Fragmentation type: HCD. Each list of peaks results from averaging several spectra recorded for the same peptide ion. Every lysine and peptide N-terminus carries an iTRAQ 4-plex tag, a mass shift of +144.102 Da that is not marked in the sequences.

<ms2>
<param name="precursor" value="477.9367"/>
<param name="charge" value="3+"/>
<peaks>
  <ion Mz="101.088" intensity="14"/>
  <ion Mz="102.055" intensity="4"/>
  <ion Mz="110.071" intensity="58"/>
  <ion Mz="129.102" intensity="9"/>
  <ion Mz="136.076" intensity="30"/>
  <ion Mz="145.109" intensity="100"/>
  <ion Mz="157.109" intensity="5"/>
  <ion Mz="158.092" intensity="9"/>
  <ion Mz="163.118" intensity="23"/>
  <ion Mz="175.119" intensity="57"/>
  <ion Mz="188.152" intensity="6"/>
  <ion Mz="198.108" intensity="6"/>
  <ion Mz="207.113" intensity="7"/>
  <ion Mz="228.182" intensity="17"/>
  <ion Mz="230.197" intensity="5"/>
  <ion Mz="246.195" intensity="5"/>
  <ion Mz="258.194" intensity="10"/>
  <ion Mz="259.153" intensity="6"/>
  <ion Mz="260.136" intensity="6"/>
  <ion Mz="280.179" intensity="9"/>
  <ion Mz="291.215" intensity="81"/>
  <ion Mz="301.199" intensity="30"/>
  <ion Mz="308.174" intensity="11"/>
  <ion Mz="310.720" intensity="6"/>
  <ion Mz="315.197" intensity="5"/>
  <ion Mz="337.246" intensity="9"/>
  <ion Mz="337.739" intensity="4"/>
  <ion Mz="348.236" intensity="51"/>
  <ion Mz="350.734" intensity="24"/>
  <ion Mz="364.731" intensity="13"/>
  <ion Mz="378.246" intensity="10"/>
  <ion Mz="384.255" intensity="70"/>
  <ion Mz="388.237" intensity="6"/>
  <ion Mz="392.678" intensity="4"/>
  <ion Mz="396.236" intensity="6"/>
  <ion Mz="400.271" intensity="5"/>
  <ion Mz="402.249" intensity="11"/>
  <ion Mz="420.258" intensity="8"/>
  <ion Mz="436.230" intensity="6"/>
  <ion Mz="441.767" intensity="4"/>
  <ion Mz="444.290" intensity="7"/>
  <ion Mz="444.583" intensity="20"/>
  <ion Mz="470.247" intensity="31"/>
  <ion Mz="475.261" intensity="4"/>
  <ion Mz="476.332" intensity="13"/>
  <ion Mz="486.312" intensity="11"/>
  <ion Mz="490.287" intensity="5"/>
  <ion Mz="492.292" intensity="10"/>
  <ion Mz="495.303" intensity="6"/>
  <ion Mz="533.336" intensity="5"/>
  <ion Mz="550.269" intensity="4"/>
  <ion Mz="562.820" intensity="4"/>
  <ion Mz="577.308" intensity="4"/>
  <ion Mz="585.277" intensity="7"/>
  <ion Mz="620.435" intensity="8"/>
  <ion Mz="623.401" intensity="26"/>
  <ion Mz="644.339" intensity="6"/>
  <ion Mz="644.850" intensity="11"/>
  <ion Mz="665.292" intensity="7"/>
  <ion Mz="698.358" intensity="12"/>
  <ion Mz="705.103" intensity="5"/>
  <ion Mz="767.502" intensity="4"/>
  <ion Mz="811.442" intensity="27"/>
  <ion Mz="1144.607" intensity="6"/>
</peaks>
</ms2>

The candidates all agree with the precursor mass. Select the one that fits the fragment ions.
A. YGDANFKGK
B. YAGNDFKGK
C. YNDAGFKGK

Choose B, YAGNDFKGK. Matches (b and y ions) = 9 for A, 12 for B and 9 for C.

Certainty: 0.99
Labelled peaks:
* 136.076 = Y immonium
* 145.109 = whole tag
* 280.179 = a1
* 291.215 = y1
* 308.174 = b1
* 310.720 = y3^2+
* 348.236 = y2
* 384.255 = y4^2+
* 436.230 = b3
* 441.767 = y5^2+
* 550.269 = b4
* 562.820 = y8^2+
* 620.435 = y3
* 665.292 = b5
* 767.502 = y4